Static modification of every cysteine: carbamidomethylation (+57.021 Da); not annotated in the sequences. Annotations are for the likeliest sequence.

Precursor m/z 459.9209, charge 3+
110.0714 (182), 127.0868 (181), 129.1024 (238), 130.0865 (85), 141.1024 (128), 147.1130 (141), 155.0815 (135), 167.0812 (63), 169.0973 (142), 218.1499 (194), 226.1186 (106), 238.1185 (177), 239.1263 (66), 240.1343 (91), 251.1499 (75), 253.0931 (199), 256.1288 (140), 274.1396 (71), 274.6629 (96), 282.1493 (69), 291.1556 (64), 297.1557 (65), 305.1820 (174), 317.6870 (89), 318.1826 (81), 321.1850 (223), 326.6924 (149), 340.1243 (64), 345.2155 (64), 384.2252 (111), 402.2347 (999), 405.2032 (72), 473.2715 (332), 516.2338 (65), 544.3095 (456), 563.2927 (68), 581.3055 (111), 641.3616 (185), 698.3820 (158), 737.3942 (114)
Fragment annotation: y1 +K = 147.1130, y2 +A = 218.1499, y3 +S = 305.1820, y4 +P = 402.2347, y5 +A = 473.2715, y6 +A = 544.3095, y7 +P = 641.3616, y7++ = 321.1850, y8 +G = 698.3820, b5 = 581.3055, b5++ = 291.1556, b7 +VG = 737.3942, y1-H2O = 129.1024, y1-NH3 = 130.0865, y4-H2O = 384.2252, b4-NH3++ = 239.1263, b5-H2O = 563.2927, b5-H2O++ = 282.1493, int. GP-CO = 127.0868, int. PA-CO = 141.1024, int. GP = 155.0815, int. PA = 169.0973, int. GPA = 226.1186, int. APS-H2O = 238.1185, int. PAA = 240.1343, int. LH = 251.1499, int. HD = 253.0931, int. APS = 256.1288, int. GPAA = 297.1557, int. HDS = 340.1243, imm H = 110.0714
Shortlist:
1) KLHDSVGPAAPSAK (prob. 0.99)
Formula: C60H100N18O19 | Calculated monoisotopic mass: 1376.7412 Da | Intensity explained: 88% | Bonds covered: 9 of 13 | Residues whose order the peaks leave open: K1-S5

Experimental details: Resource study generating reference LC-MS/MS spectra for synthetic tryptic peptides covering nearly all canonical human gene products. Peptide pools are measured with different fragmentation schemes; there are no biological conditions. Sample details: run type: standard. The fragmentation method was HCD. The sample consists of synthetic peptides.